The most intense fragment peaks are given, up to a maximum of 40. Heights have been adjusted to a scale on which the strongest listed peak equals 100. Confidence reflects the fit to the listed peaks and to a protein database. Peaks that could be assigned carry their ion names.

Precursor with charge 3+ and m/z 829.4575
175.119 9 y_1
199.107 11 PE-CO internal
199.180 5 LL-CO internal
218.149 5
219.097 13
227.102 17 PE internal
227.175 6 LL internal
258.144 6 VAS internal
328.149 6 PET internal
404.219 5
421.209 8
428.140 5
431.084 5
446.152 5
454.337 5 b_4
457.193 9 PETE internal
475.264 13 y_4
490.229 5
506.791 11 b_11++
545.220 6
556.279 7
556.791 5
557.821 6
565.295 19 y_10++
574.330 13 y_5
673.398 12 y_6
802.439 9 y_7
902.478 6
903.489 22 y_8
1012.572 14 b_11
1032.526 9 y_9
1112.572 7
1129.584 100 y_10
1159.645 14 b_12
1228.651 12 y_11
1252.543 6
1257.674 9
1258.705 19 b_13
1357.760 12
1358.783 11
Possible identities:
* KLLVASTAGNGFVVPETEVVAQTR, confident, 99%
PTMs: none
Chemical formula: C110H184N30O35
Error: -1.4 ppm
Share of listed intensity explained: 73%
Cleavages seen: 12 of 23
Protein match: DNA topoisomerase 4 subunit A (parC, Q5LVH5)
Protein's organism: Ruegeria pomeroyi
Precursor neutral mass: 2485.351 Da

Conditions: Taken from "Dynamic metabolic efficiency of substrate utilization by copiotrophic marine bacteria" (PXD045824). The study covers Alteromonas macleodii and Ruegeria pomeroyi DSS-3. Recorded for this sample: strain: DSS-3; material: cells; medium: acetate. The peptides come from proteins digested with trypsin. Measured on Orbitrap Fusion.